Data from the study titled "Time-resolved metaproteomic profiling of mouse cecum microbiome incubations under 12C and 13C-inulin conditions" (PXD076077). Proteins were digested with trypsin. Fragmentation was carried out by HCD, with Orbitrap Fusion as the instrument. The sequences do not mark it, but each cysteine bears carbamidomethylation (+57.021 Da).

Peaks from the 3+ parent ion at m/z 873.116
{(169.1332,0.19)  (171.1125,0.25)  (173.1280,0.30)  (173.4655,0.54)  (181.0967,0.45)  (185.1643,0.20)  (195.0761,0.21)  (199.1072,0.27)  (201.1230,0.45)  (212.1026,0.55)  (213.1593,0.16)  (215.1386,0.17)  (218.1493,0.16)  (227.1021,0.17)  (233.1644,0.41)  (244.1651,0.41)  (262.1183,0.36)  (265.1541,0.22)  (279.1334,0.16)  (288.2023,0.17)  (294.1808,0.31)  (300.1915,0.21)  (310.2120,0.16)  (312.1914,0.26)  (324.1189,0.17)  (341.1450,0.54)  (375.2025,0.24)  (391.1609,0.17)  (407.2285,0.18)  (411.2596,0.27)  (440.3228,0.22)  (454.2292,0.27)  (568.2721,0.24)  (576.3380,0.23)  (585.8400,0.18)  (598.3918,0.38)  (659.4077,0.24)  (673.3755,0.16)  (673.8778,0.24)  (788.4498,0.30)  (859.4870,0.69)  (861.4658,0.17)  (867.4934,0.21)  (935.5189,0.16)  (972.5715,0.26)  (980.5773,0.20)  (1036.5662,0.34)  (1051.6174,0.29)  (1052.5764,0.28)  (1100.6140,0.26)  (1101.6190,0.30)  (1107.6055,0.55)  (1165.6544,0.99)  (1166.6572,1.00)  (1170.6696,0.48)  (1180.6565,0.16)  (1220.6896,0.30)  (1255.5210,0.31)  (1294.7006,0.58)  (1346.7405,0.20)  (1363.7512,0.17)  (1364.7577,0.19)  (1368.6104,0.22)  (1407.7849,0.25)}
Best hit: TVVWNGPM(ox)GVFENPTLAEGTIAVAK - probable
Molecular formula: C118H185N29O36S
Matched intensity: 17%
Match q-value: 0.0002
Peak assignments: y2 = 218.1493 | y7 = 659.4077 | y8 = 788.4498 | y9 = 859.4870 | y10 = 972.5715 | y12 = 1170.6696 | y12++ = 585.8400 | b2 = 201.1230 | b3 = 300.1915 | a2 = 173.1280